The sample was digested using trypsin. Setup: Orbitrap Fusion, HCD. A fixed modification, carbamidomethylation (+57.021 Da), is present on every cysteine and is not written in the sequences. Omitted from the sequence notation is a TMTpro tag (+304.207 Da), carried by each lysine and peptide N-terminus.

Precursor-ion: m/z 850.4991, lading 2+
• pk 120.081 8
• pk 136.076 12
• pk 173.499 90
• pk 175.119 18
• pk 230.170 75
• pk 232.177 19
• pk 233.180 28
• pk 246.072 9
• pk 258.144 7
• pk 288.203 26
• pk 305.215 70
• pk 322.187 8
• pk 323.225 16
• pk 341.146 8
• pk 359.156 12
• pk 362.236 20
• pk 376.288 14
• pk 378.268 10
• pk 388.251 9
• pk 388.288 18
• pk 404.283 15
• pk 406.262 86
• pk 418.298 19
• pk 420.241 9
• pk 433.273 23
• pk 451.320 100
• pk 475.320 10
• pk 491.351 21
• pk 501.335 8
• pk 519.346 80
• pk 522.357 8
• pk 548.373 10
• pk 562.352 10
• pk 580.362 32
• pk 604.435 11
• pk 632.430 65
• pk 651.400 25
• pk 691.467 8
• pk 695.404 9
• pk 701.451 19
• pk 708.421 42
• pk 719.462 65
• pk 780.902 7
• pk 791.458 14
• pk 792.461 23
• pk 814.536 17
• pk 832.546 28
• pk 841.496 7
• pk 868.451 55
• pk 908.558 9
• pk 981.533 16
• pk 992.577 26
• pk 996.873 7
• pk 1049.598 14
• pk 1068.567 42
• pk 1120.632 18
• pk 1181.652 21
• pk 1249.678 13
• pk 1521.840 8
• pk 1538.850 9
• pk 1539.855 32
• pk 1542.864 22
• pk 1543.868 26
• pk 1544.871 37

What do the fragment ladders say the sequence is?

The precursor at m/z 850.4991 with charge 2+ has a neutral mass of 1698.984 Da.

y ladder, starting at 19.018 for water plus a proton, read from the C-terminus:
y1 451.320: +432.302 = K(+304.21)
y2 580.362: +129.042 = E
y3 651.400: +71.038 = A
y4 708.421: +57.021 = G
y5 868.451: +160.030 = C(+57.02)
y6 981.533: +113.082 = L/I
y7 1068.567: +87.034 = S
y8 1181.652: +113.085 = L/I
Gap from the last y ion to MH+: 518.34 = a gap that fits L/I + T, after taking off the terminal +304.21 (order open)

b ladder (N-terminus first), start = proton (1.007):
b1 406.262: +405.255 = T with the terminal +304.21
b2 519.346: +113.084 = L/I
b3 632.430: +113.084 = L/I
b4 719.462: +87.032 = S
b5 832.546: +113.084 = L/I
b6 992.577: +160.031 = C(+57.02)
b7 1049.598: +57.021 = G
b8 1120.632: +71.034 = A
b9 1249.678: +129.046 = E
From: last b ion; to: whole peptide (MH+ - H2O); difference: 432.30 = K(+304.21)

Record: peptide TLLSLCGAEK, matched; mass 1698.984 Da, calculated. The steps do not tell L from I, so the letters chosen there are not shown by the ladders.

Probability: 99%
Annotated peaks: 305.22 -> intact tag; 378.27 -> a1; 406.26 -> b1; 451.32 -> y1; 491.35 -> a2; 501.34 -> b2-18; 519.35 -> b2; 562.35 -> y2-18; 580.36 -> y2; 604.44 -> a3; 632.43 -> b3; 651.40 -> y3; 691.47 -> a4; 701.45 -> b4-18; 708.42 -> y4; 719.46 -> b4; 814.54 -> b5-18; 832.55 -> b5; 841.50 -> precursor-18^2+; 868.45 -> y5; 981.53 -> y6; 992.58 -> b6; 1049.60 -> b7; 1068.57 -> y7; 1120.63 -> b8; 1181.65 -> y8; 1249.68 -> b9